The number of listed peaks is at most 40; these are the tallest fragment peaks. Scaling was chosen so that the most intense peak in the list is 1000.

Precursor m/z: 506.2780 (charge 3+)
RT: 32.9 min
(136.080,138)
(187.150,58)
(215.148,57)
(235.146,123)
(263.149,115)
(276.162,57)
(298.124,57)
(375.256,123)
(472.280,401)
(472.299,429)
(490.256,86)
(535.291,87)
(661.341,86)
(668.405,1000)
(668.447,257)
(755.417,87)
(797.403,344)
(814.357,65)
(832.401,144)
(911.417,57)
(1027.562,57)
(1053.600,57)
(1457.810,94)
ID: VYNLGNTSPVPVTR
Match confidence: 99%
Mods: none | Chemical formula: C67H109N19O21 | Calculated mass: 1515.8045 Da | Error: +5.0 ppm | Intensity explained: 54% | Backbone bonds with an ion: 7 of 13
Matched peaks: 668.405 (y6); 472.280 (y4); 832.401 (b8-NH3); 235.146 (a2); 263.149 (b2); 755.417 (y7); 490.256 (b4); 661.341 (b6); 276.162 (y2); 1027.562 (y10)

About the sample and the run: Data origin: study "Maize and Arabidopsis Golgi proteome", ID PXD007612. Species listed for the study: Arabidopsis thaliana and Zea mays. The protease used was trypsin. MS/MS acquired on TripleTOF 5600.